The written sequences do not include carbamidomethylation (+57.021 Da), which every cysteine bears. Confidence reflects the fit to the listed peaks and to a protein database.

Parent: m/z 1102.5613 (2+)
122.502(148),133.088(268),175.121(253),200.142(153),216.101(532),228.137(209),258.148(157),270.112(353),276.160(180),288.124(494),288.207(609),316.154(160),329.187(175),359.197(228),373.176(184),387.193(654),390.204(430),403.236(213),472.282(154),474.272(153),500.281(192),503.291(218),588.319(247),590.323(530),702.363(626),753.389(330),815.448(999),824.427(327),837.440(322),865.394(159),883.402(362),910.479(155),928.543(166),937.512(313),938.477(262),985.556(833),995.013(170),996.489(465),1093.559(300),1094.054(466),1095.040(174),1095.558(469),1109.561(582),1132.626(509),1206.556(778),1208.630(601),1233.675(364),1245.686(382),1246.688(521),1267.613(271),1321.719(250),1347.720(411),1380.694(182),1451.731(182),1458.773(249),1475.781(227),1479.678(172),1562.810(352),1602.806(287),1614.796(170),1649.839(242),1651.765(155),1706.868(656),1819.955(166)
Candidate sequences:
#1 TNISDAGSHIVGDIAYSLNEK (prob. 99%)
Mods: none
Molecular formula: C94H150N26O35
Share of listed intensity explained: 45%
Protein match: Glucokinase (glcK, A0A1D2LU08)
Protein positions: 34-54
Ion assignments:
122.502(148) = n/a,133.088(268) = n/a,175.121(253) = n/a,200.142(153) = n/a,216.101(532) = b2+,228.137(209) = n/a,258.148(157) = y2-H2O+,270.112(353) = n/a,276.160(180) = y2+,288.124(494) = n/a,288.207(609) = n/a,316.154(160) = ISD internal,329.187(175) = b3+,359.197(228) = n/a,373.176(184) = y3-NH3+,387.193(654) = ISDA internal,390.204(430) = y3+,403.236(213) = n/a,472.282(154) = n/a,474.272(153) = n/a,500.281(192) = n/a,503.291(218) = y4+,588.319(247) = n/a,590.323(530) = y5+,702.363(626) = n/a,753.389(330) = y6+,815.448(999) = n/a,824.427(327) = y7+,837.440(322) = y16++,865.394(159) = b9-H2O+,883.402(362) = b9+,910.479(155) = n/a,928.543(166) = n/a,937.512(313) = y8+,938.477(262) = y18++,985.556(833) = n/a,995.013(170) = y19++,996.489(465) = b10+,1093.559(300) = parent-H2O++,1094.054(466) = parent-NH3++,1095.040(174) = n/a,1095.558(469) = b11+,1109.561(582) = y10+,1132.626(509) = n/a,1206.556(778) = n/a,1208.630(601) = y11+,1233.675(364) = n/a,1245.686(382) = n/a,1246.688(521) = n/a,1267.613(271) = b13+,1321.719(250) = y12+,1347.720(411) = n/a,1380.694(182) = b14+,1451.731(182) = b15+,1458.773(249) = y13+,1475.781(227) = n/a,1479.678(172) = n/a,1562.810(352) = n/a,1602.806(287) = n/a,1614.796(170) = b16+,1649.839(242) = n/a,1651.765(155) = n/a,1706.868(656) = n/a,1819.955(166) = n/a

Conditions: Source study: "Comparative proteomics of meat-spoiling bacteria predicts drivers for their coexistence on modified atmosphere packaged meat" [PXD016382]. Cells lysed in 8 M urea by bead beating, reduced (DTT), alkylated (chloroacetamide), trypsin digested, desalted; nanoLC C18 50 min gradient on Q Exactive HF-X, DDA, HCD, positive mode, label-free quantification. Experimental condition: material: bacterial cells; medium: meat simulation medium; time: exponential growth phase. Peptides were produced with trypsin as the protease. The instrument was Q Exactive HF-X, and the fragmentation method was HCD.